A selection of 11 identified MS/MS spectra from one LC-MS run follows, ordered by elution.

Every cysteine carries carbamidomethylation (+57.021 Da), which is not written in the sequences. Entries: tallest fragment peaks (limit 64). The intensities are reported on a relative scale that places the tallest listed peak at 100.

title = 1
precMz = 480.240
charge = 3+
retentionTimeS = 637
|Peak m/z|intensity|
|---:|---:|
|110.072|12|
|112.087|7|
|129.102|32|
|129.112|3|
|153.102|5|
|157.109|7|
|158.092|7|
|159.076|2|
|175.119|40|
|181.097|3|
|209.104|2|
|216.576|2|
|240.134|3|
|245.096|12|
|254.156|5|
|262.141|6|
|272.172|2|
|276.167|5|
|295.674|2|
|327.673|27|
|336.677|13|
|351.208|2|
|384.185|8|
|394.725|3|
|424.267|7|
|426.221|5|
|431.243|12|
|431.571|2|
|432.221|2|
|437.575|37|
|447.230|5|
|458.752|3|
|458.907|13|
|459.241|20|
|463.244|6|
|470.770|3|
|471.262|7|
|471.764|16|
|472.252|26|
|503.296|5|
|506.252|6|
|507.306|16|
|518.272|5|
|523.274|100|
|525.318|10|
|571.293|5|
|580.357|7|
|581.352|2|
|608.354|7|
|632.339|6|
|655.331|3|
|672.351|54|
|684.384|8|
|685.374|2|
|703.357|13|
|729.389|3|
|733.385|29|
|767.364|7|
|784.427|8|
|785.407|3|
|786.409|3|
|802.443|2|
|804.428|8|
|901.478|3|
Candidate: RPAVTM[+15.9949]PM[+15.9949]PGGHR, probability 99%
Marked peaks: 175.119: y1 | 426.221: y4 | 523.274: y5 | 262.141: y5++ | 767.364: y7 | 384.185: y7++ | 424.267: b4 | 525.318: b5 | 672.351: b6 | 336.677: b6++ | 157.109: y1-H2O | 158.092: y1-NH3 | 506.252: y5-NH3 | 507.306: b5-H2O | 608.354: b6-CH4SO | 327.673: b6-H2O++ | 129.112: a1 | 458.907: parent-CH4SO+++ | 245.096: internal M[+15.9949]P | 110.072: imm. H | 112.087: imm. R-NH3 | 459.241: parent-CH4SO+++ M+1

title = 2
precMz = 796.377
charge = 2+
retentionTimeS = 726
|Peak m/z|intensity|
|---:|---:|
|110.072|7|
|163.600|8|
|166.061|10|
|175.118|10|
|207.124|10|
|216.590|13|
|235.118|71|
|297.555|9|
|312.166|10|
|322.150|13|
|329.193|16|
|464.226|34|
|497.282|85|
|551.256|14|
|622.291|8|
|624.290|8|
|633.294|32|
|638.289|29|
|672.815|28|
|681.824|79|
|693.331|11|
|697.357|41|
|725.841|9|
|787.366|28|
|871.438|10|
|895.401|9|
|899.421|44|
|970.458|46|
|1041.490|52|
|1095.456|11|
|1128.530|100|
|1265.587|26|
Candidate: AASPHSAASDAEPAPGR, probability 99%
Marked peaks: 175.118: y1 | 329.193: y3 | 497.282: y5 | 697.357: y7 | 899.421: y9 | 970.458: y10 | 1041.490: y11 | 1128.530: y12 | 1265.587: y13 | 633.294: y13++ | 681.824: y14++ | 464.226: b5 | 551.256: b6 | 622.291: b7 | 693.331: b8 | 895.401: b10 | 1095.456: b12 | 312.166: y3-NH3 | 624.290: y13-H2O++ | 672.815: y14-H2O++ | 787.366: parent-H2O++ | 207.124: internal PH-CO | 235.118: internal PH | 322.150: internal SPH | 110.072: imm. H

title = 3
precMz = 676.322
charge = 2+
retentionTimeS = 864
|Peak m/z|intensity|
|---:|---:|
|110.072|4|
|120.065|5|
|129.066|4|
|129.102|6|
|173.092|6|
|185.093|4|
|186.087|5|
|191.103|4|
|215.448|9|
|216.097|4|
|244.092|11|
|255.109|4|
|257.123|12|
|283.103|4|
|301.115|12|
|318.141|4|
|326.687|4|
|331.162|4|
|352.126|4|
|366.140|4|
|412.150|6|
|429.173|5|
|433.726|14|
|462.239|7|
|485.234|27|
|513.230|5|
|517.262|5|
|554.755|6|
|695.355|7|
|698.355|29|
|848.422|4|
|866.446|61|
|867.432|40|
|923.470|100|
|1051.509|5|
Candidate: GDAGQGPAGRPGPSAG, probability 90%
Marked peaks: 331.162: y4 | 485.234: y6 | 698.355: y8 | 866.446: y10 | 433.726: y10++ | 923.470: y11 | 462.239: y11++ | 1051.509: y12 | 244.092: b3 | 301.115: b4 | 429.173: b5 | 129.066: y2-H2O | 848.422: y10-H2O | 517.262: y12-H2O++ | 283.103: b4-H2O | 412.150: b5-NH3 | 216.097: a3 | 185.093: internal PS | 186.087: internal GQ | 257.123: internal AGQ

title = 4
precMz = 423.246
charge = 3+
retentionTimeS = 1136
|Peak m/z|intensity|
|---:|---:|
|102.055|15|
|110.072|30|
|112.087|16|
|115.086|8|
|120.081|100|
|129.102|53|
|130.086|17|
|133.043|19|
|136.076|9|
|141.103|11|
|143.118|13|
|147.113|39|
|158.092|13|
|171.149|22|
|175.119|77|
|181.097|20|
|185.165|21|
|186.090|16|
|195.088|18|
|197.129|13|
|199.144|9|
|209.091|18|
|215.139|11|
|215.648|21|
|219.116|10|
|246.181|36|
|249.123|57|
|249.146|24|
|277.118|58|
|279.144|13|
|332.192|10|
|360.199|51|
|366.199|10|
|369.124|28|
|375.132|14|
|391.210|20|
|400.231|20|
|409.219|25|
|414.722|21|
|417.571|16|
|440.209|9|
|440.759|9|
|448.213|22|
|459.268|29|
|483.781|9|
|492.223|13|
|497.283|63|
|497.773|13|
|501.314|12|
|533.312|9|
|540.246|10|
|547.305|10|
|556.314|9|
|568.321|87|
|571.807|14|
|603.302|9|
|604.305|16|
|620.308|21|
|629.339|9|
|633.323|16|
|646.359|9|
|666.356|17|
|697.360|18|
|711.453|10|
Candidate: REDRPLGVAVR, probability 90%
Marked peaks: 175.119: y1 | 501.314: y5 | 711.453: y7 | 556.314: y10++ | 279.144: b4++ | 497.773: b9++ | 547.305: b10++ | 158.092: y1-NH3 | 540.246: b4-NH3 | 417.571: parent-NH3+++ | 102.055: imm. E | 112.087: imm. R-NH3

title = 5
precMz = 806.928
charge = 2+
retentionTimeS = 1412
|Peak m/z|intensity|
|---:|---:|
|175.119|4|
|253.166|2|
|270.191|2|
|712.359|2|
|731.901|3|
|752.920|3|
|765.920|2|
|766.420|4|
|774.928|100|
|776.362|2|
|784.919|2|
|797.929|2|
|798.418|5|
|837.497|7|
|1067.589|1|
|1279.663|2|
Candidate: LRM[+15.9949]ETEPHLLTTR, probability 90%
Marked peaks: 175.119: y1 | 837.497: y7 | 1067.589: y9 | 270.191: b2 | 776.362: b6 | 1279.663: y11-CH4SO | 253.166: b2-NH3 | 712.359: b6-CH4SO | 774.928: parent-CH4SO++ | 797.929: parent-H2O++ | 798.418: parent-NH3++

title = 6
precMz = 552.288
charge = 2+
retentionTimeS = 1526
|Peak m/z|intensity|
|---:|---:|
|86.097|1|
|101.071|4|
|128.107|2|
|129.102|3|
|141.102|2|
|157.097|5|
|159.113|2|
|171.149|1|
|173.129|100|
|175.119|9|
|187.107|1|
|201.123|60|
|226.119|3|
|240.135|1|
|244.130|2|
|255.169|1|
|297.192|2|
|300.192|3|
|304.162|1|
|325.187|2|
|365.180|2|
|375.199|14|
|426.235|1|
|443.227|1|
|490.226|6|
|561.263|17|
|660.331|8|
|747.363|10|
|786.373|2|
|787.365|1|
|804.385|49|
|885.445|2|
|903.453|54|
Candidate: TVVGSVADAER, probability 99%
Marked peaks: 175.119: y1 | 304.162: y2 | 375.199: y3 | 490.226: y4 | 561.263: y5 | 660.331: y6 | 747.363: y7 | 804.385: y8 | 903.453: y9 | 201.123: b2 | 300.192: b3 | 365.180: y7-H2O++ | 786.373: y8-H2O | 787.365: y8-NH3 | 885.445: y9-H2O | 443.227: y9-H2O++ | 426.235: b5-H2O | 173.129: a2 | 129.102: internal VG-CO | 157.097: internal VG | 159.113: internal SV-CO | 187.107: internal SV | 226.119: internal VGS-H2O | 244.130: internal VGS

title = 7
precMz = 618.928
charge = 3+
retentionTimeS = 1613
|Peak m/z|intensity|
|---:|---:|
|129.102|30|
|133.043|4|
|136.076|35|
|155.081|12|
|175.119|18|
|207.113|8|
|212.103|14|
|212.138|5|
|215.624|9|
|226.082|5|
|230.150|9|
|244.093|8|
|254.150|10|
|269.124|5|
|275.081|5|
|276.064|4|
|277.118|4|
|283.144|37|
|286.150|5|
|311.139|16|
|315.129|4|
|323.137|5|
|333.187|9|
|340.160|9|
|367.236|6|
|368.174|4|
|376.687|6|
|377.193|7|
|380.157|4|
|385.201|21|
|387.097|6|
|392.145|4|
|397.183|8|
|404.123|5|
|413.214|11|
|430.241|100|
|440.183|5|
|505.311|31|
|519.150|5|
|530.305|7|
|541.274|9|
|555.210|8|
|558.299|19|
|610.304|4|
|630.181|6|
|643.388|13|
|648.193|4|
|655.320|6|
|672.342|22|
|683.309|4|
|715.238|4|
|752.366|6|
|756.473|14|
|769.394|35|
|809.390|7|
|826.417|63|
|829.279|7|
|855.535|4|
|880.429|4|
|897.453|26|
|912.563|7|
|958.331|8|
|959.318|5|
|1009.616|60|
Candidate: YFEDCNEAGPNQPGTR, probability 99%
Marked peaks: 175.119: y1 | 333.187: y3 | 430.241: y4 | 215.624: y4++ | 558.299: y5 | 672.342: y6 | 769.394: y7 | 385.201: y7++ | 826.417: y8 | 897.453: y9 | 311.139: b2 | 440.183: b3 | 555.210: b4 | 715.238: b5 | 829.279: b6 | 958.331: b7 | 413.214: y4-NH3 | 207.113: y4-NH3++ | 541.274: y5-NH3 | 655.320: y6-NH3 | 752.366: y7-NH3 | 376.687: y7-NH3++ | 809.390: y8-NH3 | 880.429: y9-NH3 | 283.144: a2 | 155.081: internal GP | 212.103: internal PN | 226.082: internal NE-H2O | 244.093: internal NE | 269.124: internal GPN | 275.081: internal CN | 276.064: internal DC | 277.118: internal FE | 315.129: internal NEA | 340.160: internal PNQ | 392.145: internal FED | 397.183: internal GPNQ | 404.123: internal CNE | 519.150: internal EDCN | 133.043: imm. C(cam) | 136.076: imm. Y
Probable second peptide in the scan: TKPGVIIVNAAR/2 at m/z 619.88, with 230.150: b2 | 530.305: y5 | 643.388: y6 | 756.473: y7 | 855.535: y8 | 912.563: y9 | 1009.616: y10

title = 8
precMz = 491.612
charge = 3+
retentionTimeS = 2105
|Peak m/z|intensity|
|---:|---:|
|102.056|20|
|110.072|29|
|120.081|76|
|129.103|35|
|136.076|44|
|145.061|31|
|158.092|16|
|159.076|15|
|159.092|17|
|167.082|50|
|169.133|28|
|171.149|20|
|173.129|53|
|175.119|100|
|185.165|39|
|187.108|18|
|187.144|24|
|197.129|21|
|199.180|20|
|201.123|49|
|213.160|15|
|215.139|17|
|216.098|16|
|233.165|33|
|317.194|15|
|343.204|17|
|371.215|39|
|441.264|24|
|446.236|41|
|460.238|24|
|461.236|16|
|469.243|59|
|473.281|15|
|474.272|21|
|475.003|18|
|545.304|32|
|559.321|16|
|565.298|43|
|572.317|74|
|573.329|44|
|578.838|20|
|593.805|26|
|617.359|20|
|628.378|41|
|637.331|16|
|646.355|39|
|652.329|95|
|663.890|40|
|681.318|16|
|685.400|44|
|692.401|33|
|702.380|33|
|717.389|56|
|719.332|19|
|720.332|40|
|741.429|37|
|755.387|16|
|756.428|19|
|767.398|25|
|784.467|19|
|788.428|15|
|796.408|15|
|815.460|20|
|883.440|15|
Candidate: RTTVNLAASIEAAR, probability 99%
Marked peaks: 175.119: y1 | 317.194: y3 | 446.236: y4 | 559.321: y5 | 646.355: y6 | 717.389: y7 | 788.428: y8 | 572.317: b5 | 685.400: b6 | 343.204: b6++ | 158.092: y1-NH3 | 102.056: imm. E

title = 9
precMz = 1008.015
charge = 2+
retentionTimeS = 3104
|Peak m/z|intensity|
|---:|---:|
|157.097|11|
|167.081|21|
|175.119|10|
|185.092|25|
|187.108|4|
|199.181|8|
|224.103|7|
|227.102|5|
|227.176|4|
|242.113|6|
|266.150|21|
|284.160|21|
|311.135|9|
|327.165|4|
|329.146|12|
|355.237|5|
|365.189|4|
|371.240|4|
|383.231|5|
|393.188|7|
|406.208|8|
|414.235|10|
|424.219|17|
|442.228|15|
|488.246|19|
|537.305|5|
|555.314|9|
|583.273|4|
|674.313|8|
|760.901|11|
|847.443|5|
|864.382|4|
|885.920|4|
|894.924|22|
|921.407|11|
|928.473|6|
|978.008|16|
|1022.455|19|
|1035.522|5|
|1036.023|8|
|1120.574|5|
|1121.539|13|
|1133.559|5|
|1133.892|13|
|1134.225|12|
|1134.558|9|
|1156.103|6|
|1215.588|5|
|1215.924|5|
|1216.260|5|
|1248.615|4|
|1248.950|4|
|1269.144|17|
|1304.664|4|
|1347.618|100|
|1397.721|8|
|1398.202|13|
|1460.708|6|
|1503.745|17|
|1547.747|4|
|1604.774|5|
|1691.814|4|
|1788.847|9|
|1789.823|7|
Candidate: ILPSGSLPEVTGGGFDSPER, probability 90%
Marked peaks: 175.119: y1 | 488.246: y4 | 864.382: y8 | 921.407: y9 | 1022.455: y10 | 1347.618: y13 | 674.313: y13++ | 1460.708: y14 | 1547.747: y15 | 1788.847: y18 | 894.924: y18++ | 227.176: b2 | 555.314: b6 | 885.920: y18-H2O++ | 537.305: b6-H2O | 199.181: a2 | 224.103: internal PSG-H2O | 242.113: internal PSG | 329.146: internal PSGS | 442.228: internal PSGSL

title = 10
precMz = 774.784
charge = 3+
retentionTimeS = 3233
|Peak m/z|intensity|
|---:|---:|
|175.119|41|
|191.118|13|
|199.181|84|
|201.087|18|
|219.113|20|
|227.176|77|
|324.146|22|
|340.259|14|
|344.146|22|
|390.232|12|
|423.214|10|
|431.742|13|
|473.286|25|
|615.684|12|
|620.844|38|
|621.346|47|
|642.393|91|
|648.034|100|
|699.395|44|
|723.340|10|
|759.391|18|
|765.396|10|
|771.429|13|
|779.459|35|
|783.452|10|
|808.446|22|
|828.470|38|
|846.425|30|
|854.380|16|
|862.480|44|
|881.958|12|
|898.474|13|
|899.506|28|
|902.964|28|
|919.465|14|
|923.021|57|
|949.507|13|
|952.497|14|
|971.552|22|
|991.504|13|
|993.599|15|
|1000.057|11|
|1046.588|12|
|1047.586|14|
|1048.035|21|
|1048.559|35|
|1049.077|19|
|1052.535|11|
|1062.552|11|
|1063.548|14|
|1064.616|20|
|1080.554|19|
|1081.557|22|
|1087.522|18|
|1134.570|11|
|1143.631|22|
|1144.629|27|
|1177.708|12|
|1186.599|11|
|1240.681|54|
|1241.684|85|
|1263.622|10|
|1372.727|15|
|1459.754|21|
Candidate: LLPGPPGSNAQLLATLHPSAVLR, probability 90%
Marked peaks: 175.119: y1 | 642.393: y6 | 779.459: y7 | 390.232: y7++ | 993.599: y9 | 1064.616: y10 | 1177.708: y11 | 923.021: y18++ | 971.552: y19++ | 1000.057: y20++ | 699.395: y21+++ | 227.176: b2 | 1047.586: y10-NH3 | 1241.684: b13-NH3 | 199.181: a2
Probable second peptide in the scan: ILLAGDAAHSMPPFAGQGLGAGLR/3 at m/z 774.08, with 340.259: b3 | 473.286: y5 | 828.470: y9 | 862.480: b9 | 899.506: y10 | 949.507: b10 | 1080.554: b11 | 1143.631: y12 | 1240.681: y13

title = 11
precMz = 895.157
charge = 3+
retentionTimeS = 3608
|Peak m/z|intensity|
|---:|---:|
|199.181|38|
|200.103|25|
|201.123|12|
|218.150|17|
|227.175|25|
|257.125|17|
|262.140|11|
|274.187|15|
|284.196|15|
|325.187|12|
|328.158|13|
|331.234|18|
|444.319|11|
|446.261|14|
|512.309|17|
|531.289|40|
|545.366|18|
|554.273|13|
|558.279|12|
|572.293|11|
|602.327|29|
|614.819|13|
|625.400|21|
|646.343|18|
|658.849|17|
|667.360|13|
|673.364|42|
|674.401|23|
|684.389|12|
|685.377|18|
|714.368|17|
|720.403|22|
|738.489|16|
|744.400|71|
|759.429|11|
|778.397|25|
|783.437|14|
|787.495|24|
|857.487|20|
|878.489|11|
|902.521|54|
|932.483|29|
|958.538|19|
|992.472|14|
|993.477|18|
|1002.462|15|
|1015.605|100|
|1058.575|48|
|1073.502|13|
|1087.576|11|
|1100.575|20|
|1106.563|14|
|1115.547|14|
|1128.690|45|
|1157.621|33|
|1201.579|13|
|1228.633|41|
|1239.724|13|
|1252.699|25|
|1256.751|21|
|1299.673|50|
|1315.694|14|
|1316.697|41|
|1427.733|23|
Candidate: LLGLGEHPDPAGAAQQILDLETLLAK, probability 99%
Marked peaks: 218.150: y2 | 331.234: y3 | 444.319: y4 | 545.366: y5 | 787.495: y7 | 902.521: y8 | 1015.605: y9 | 1128.690: y10 | 1256.751: y11 | 227.175: b2 | 284.196: b3 | 720.403: b7 | 932.483: b9 | 1100.575: b11 | 1228.633: b13 | 614.819: b13++ | 1299.673: b14 | 1427.733: b15 | 714.368: b15++ | 778.397: b16++ | 201.123: y2-NH3 | 1239.724: y11-NH3 | 684.389: y12-NH3++ | 199.181: a2 | 200.103: internal AQ | 257.125: internal QQ

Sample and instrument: Organism: Frankia alni ACN14a. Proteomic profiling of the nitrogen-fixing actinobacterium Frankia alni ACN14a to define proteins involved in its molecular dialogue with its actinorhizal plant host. Conditions of this sample: strain: ACN14a. Peptides were produced with trypsin as the protease. Spectra were acquired on Q Exactive.